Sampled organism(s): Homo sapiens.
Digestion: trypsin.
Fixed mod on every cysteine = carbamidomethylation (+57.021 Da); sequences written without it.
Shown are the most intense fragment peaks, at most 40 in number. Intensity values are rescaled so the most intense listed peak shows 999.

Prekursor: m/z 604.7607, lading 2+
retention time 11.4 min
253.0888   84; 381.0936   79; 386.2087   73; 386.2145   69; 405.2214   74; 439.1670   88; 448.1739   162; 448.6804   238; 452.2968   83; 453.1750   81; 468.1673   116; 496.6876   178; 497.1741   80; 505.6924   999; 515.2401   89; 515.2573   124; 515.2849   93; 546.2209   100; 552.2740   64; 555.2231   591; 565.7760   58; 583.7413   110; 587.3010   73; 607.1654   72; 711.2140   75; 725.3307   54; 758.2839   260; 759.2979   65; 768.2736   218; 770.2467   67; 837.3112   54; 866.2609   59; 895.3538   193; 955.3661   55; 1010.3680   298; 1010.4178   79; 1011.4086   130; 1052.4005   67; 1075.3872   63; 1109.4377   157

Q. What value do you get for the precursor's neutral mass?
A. 1207.507 Da; that is (m/z − 1.00728) times 2.

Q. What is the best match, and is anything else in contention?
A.
  VVDHY(ph)ENPR	99%

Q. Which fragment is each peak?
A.
internal HY(ph): 381.0936
y3: 386.2145
y6-H2O^2+: 439.1670
y6^2+: 448.1739
y7-H2O^2+: 496.6876
y7-NH3^2+: 497.1741
y7^2+: 505.6924
y4: 515.2573
y8-H2O^2+: 546.2209
y8^2+: 555.2231
y5: 758.2839
y6: 895.3538
y7: 1010.3680
y8: 1109.4377

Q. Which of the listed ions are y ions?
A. y3, y4, y5, y6, y7 and y8.

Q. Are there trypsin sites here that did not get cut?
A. Missed sites: 0.

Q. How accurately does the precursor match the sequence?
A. Error in ppm: +3.8 (calculated m/z 604.7584).

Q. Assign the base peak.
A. Peak m/z 505.6924 -> y7^2+: the last 7 residues (DHYENPR), charge 2+.